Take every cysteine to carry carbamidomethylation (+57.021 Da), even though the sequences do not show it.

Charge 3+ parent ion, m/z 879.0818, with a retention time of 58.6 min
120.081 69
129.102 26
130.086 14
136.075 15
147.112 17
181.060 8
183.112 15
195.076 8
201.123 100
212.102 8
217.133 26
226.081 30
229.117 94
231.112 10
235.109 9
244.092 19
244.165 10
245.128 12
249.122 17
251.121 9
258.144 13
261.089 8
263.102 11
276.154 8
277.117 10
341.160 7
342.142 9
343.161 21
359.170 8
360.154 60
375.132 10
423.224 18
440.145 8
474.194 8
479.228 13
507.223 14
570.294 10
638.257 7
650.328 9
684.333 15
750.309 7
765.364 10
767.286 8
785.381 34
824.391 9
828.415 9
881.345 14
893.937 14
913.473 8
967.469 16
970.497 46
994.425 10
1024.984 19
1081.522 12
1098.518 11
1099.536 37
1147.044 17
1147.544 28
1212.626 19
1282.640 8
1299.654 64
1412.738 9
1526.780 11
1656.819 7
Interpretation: VENPFDFMENISLEGKTNFFEK (firm)
Formula: C120H175N27O38S | Monoisotopic mass: 2634.2312 Da | Precursor mass error: -2.9 ppm | Intensity explained: 85% | Bonds covered: 20 of 21 | Protein: Ribonucleoside-diphosphate reductase subunit M2 (RRM2, P31350) | Residues: 343-364
Fragment annotation: 120.081 is F immonium, 129.102 is y1-H2O, 130.086 is y1-NH3, 147.112 is y1, 201.123 is a2, 212.102 is internal NP, 217.133 is internal PF-CO, 226.081 is internal EN-H2O, 229.117 is b2, 235.109 is internal FD-CO, 244.092 is internal EN, 245.128 is internal PF, 249.122 is internal FE-CO, 258.144 is y2-H2O, 261.089 is internal ME, 263.102 is internal FD, 276.154 is y2, 277.117 is internal FE, 343.161 is b3, 359.170 is internal NPF, 360.154 is internal PFD, 375.132 is internal MEN, 423.224 is y3, 474.194 is internal NPFD, 507.223 is internal PFDF, 570.294 is y4, 650.328 is y11 2+, 684.333 is y5, 785.381 is y6, 828.415 is y14 2+, 893.937 is y15 2+, 913.473 is y7, 967.469 is y16 2+, 970.497 is y8, 1024.984 is y17 2+, 1081.522 is y9-H2O, 1098.518 is y18 2+, 1099.536 is y9, 1147.044 is y19 2+, 1147.544 is y19 2+ isotope, 1212.626 is y10, 1282.640 is y11-NH3, 1299.654 is y11, 1412.738 is y12, 1526.780 is y13

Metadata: The origin of the sample is Homo sapiens. Protein cleavage by trypsin. Frag. method: HCD.